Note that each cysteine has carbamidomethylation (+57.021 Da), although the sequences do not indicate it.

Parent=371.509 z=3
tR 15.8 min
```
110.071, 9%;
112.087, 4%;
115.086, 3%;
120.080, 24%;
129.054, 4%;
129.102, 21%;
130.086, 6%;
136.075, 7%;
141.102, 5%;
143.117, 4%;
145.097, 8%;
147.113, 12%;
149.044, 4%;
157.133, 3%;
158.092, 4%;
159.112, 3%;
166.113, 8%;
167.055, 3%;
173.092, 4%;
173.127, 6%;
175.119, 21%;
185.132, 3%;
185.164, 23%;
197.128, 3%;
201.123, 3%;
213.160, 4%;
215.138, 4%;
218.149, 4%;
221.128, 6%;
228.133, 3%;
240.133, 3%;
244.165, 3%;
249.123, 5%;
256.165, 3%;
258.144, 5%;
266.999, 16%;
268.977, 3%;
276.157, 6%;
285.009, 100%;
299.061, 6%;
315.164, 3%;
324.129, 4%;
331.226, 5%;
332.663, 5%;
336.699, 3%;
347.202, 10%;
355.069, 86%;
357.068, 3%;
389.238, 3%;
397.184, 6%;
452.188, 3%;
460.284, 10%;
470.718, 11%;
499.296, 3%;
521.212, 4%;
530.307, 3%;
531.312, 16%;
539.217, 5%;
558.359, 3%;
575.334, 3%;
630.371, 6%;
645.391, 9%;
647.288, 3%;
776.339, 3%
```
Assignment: ATFESMDRR 99%
Modified residues: none
Molecular formula: C45H73N15O16S
Theoretical neutral mass: 1111.5080 Da
Intensity explained: 18%
Peak labels: y1 175.119 | y2^2+ 166.113 | y5^2+ 332.663 | y6^2+ 397.184 | y7^2+ 470.718 | b2 173.092 | y1-NH3 158.092 | y5-NH3 647.288 | y6-NH3 776.339 | a2 145.097 | immonium R-NH3 112.087 | immonium F 120.080

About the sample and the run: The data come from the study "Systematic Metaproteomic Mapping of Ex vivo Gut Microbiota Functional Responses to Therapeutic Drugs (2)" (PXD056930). Conditions of this sample: organism: human gut metagenome; material: feces (ex vivo cultured gut microbiota). The protease here was trypsin. Acquisition: HCD on Orbitrap Exploris 480.